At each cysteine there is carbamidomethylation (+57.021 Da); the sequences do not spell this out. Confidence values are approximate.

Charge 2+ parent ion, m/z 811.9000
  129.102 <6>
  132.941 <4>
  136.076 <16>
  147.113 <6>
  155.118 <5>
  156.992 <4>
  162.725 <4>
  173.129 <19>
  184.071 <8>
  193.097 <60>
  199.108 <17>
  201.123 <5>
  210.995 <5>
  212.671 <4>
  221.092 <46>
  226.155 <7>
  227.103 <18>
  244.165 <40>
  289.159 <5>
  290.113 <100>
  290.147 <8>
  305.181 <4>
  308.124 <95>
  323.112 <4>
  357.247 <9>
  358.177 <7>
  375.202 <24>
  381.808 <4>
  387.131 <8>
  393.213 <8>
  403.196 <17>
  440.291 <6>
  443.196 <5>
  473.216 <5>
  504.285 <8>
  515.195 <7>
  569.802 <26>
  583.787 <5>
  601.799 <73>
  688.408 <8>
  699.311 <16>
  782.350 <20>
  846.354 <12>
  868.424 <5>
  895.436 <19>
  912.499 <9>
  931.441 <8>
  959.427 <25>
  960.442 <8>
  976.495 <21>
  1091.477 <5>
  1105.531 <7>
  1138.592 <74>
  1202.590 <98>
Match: GYSIPECQK(+56.03)M(+15.99)LPK
ID confidence: fairly high
PTMs: propionylation on K9 and oxidation on M10
Elemental formula: C71H115N17O22S2
Monoisotopic mass: 1621.7844 Da
Precursor mass error: +0.6 ppm
Bond coverage: 10 of 12
Protein match: Citrate synthase, mitochondrial (Cs, Q9CZU6)
Position in protein: 95-107
Taxon: Mus musculus
Peak annotations:
129.10  y1-H2O
136.08  imm(Y)
147.11  y1
173.13  internal SI-CO
193.10  a2
199.11  internal PE-CO
201.12  internal SI
221.09  b2
226.16  y2-H2O
227.10  internal PE
244.17  y2
290.11  b3-H2O
308.12  b3
357.25  y3
358.18  internal M(+15.99)LP
387.13  internal PEC
403.20  b4-H2O
473.22  internal CQK(+56.03)
504.29  y4
515.20  internal PECQ
569.80  y9-CH4SO++
601.80  y9++
688.41  y5
699.31  internal PECQK(+56.03)
846.35  internal PECQK(+56.03)M(+15.99)
912.50  y7-CH4SO
976.50  y7
1105.53  y8
1138.59  y9-CH4SO
1202.59  y9

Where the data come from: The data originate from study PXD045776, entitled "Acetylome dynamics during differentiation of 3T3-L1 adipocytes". The analysed material came from Mus musculus. Sample conditions: strain: 3T3-L1; material: differentiating adipocyte cells; extract: acetyl-lysine peptide immunoaffinity enrichment. Proteins were digested with trypsin. Mass spectrometer: Q Exactive HF.